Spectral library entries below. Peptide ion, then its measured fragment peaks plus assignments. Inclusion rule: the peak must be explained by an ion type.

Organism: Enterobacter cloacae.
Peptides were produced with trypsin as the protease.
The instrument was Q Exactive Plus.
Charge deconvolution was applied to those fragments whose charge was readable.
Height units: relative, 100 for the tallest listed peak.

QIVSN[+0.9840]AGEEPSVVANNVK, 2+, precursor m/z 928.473
129.0657 : 11 AG internal;
147.1124 : 6 y1;
214.1555 : 82 a2;
224.1398 : 20 b2-H2O;
225.1234 : 7 b2-NH3;
242.1505 : 63 b2;
323.2082 : 14 b3-H2O;
324.1917 : 29 b3-NH3;
341.2188 : 25 b3;
360.2257 : 7 y3;
410.2418 : 7 b4-H2O;
411.2285 : 10 b4-NH3;
474.2709 : 11 y4;
525.2700 : 9 b5-H2O;
545.3096 : 37 y5;
644.3735 : 37 y6;
758.3666 : 7 y15++;
758.8782 : 8 y15++ M+1;
910.4998 : 12 y9-NH3;
1056.5723 : 34 y10;
1185.6112 : 13 y11;
1242.6355 : 100 y12;
1313.6696 : 40 y13;
1428.7065 : 25 y14;
1429.6884 : 25 y14 M+1;
1498.7256 : 6 y15-NH3;
1515.7284 : 82 y15;
1614.8011 : 14 y16
Reliability: 0.99